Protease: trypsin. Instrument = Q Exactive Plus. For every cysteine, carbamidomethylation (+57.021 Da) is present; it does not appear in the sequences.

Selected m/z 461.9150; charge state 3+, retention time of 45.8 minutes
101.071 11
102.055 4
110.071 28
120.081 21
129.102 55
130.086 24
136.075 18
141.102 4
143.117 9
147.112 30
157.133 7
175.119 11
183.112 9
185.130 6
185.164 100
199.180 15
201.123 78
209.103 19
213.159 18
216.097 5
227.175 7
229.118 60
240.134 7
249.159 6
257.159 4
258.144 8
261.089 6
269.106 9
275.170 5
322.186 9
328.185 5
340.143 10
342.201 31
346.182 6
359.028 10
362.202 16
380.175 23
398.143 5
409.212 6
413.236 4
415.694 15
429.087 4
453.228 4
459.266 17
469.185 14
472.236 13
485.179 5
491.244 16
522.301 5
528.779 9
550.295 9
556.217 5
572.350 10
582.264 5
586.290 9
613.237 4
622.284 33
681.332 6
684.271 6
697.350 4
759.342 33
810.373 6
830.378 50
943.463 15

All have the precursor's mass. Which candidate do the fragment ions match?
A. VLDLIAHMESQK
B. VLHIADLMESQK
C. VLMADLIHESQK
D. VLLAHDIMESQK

Which one? A, VLDLIAHMESQK.

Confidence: secure, 99%
Identified fragments:
101.071	Q immonium
102.055	E immonium
110.071	H immonium
129.102	y1-H2O
130.086	y1-NH3
147.112	y1
157.133	internal IA-CO
185.130	internal IA
185.164	a2
199.180	internal LI-CO
201.123	internal LD-CO
209.103	internal AH
213.159	b2
216.097	internal SQ
227.175	internal LI
229.118	internal LD
257.159	y2-H2O
258.144	y2-NH3
261.089	internal ME
269.106	internal HM
275.170	y2
322.186	internal IAH
328.185	b3
340.143	internal AHM
342.201	internal LDL
362.202	y3
380.175	y6(2+)
413.236	internal DLIA
415.694	y7(2+)
453.228	internal IAHM
469.185	internal AHME
472.236	y8(2+)
485.179	internal HMES
491.244	y4
528.779	y9(2+)
586.290	y10(2+)
622.284	y5
759.342	y6
830.378	y7
943.463	y8